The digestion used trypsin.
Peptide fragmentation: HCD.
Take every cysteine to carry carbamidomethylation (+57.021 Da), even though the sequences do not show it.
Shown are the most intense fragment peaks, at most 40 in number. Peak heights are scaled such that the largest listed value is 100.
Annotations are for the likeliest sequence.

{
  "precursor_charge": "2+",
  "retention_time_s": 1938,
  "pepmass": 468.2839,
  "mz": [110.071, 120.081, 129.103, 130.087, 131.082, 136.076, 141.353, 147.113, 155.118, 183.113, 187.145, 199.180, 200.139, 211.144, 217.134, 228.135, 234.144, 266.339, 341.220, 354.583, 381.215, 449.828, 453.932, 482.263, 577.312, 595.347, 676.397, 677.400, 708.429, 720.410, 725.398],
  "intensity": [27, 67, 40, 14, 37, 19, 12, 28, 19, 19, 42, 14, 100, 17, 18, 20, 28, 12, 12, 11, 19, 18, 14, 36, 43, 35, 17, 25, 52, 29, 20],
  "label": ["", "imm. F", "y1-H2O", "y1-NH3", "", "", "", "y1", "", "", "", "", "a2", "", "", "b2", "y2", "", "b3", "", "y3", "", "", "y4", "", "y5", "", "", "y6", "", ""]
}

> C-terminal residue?
Lysine, written K.

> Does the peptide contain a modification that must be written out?
No, none to report.

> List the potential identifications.
NLLITFSK
ID confidence: high, 99%

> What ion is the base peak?
Peak at m/z 200.139, assigned a2: the first 2 residues (NL), charge 1+, minus CO.

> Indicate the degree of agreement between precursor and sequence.
The mass error is +4.8 ppm, as the calculated m/z is 468.2817.